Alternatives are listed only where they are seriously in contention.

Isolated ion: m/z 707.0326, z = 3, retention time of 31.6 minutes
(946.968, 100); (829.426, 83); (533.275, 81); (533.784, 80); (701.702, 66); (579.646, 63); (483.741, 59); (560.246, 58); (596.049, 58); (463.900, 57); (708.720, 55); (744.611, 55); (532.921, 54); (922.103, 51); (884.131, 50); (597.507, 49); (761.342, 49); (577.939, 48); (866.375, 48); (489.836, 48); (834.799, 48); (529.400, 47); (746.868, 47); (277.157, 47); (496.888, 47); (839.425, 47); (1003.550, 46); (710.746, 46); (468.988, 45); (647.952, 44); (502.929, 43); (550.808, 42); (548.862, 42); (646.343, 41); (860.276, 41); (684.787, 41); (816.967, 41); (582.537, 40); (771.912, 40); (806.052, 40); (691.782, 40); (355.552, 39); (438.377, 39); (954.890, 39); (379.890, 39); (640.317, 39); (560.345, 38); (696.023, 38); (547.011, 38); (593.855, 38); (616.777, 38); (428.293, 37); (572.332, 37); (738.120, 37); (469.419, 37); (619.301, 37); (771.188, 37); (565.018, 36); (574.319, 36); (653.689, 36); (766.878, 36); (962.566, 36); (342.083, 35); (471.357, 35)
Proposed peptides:
  KVDVSVPDVDVHGPDWNLK	very likely, 90%
Chemical formula: C95H147N25O30 | Calculated monoisotopic mass: 2118.0746 Da | Protein: AHNAK nucleoprotein (Ahnak, E9Q616) | Protein positions: 978-996 | Residues the ladder does not order: K1-V4, S5-D8, V9-D10, G13-K19
Assigned peaks:
(946.968, 100) <none>; (829.426, 83) <y7>; (533.275, 81) <y9^2>; (533.784, 80) <none>; (701.702, 66) <none>; (579.646, 63) <none>; (483.741, 59) <y8^2>; (560.246, 58) <none>; (596.049, 58) <none>; (463.900, 57) <none>; (708.720, 55) <none>; (744.611, 55) <none>; (532.921, 54) <none>; (922.103, 51) <none>; (884.131, 50) <none>; (597.507, 49) <none>; (761.342, 49) <none>; (577.939, 48) <none>; (866.375, 48) <none>; (489.836, 48) <none>; (834.799, 48) <none>; (529.400, 47) <none>; (746.868, 47) <none>; (277.157, 47) <none>; (496.888, 47) <none>; (839.425, 47) <y15^2>; (1003.550, 46) <none>; (710.746, 46) <none>; (468.988, 45) <none>; (647.952, 44) <none>; (502.929, 43) <none>; (550.808, 42) <none>; (548.862, 42) <none>; (646.343, 41) <none>; (860.276, 41) <none>; (684.787, 41) <none>; (816.967, 41) <none>; (582.537, 40) <none>; (771.912, 40) <none>; (806.052, 40) <none>; (691.782, 40) <none>; (355.552, 39) <none>; (438.377, 39) <none>; (954.890, 39) <none>; (379.890, 39) <none>; (640.317, 39) <y11^2>; (560.345, 38) <none>; (696.023, 38) <none>; (547.011, 38) <none>; (593.855, 38) <none>; (616.777, 38) <none>; (428.293, 37) <none>; (572.332, 37) <none>; (738.120, 37) <none>; (469.419, 37) <none>; (619.301, 37) <none>; (771.188, 37) <none>; (565.018, 36) <none>; (574.319, 36) <none>; (653.689, 36) <none>; (766.878, 36) <none>; (962.566, 36) <none>; (342.083, 35) <none>; (471.357, 35) <none>

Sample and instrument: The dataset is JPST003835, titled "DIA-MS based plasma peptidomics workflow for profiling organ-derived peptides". The sample was sourced from Mus musculus. The peptides were analyzed without enzymatic digestion. Instrument used: timsTOF HT.